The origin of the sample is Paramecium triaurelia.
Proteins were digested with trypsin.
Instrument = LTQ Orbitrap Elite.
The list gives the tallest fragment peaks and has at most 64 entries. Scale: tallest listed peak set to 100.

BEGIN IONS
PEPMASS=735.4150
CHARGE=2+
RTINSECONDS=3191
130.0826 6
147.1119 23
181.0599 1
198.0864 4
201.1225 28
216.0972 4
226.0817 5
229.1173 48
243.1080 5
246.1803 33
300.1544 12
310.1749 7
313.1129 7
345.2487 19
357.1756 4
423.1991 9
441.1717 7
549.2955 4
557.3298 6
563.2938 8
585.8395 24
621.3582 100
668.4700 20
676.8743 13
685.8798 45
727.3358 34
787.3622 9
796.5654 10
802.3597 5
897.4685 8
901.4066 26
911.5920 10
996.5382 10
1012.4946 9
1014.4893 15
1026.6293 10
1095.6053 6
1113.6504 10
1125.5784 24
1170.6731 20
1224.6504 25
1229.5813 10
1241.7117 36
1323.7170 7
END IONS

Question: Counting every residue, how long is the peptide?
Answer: 14 residues in total.

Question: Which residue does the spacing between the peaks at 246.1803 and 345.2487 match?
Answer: Gap of 99.0684 observed, consistent with residue mass 99.0684 for valine (V).

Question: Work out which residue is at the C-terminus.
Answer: Lysine [K].

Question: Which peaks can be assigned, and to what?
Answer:
y1	147.11
y2	246.18
y3	345.25
y6	668.47
y7	796.57
y8	911.59
y9	1026.63
y10	1113.65
y10^2	557.33
y11	1170.67
y11^2	585.84
y12	1241.71
y12^2	621.36
y13^2	685.88
b2	229.12
b3	300.15
b4	357.18
b8	802.36
b10	1012.49
b11	1125.58
b11^2	563.29
b12	1224.65
b13	1323.72
y13-18^2	676.87
a2	201.12
int(AGS-18)	198.09
int(AGS)	216.10

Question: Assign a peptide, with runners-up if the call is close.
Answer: VEAGSDDKPLIVVK [0.99]

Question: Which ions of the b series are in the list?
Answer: b2, b3, b4, b8, b10, b11, b12 and b13.

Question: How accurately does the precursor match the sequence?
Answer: The calculated value is m/z 735.4141, and the resulting error is +1.2 ppm.

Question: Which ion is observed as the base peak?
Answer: m/z: 621.3582 | Ion: y12^2 | Description: the last 12 residues (AGSDDKPLIVVK), charge 2+

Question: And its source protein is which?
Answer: Heat shock protein 70 (POCTA_138.1.T1210008, A0A8S1XH90, Paramecium octaurelia), residues 96 to 109.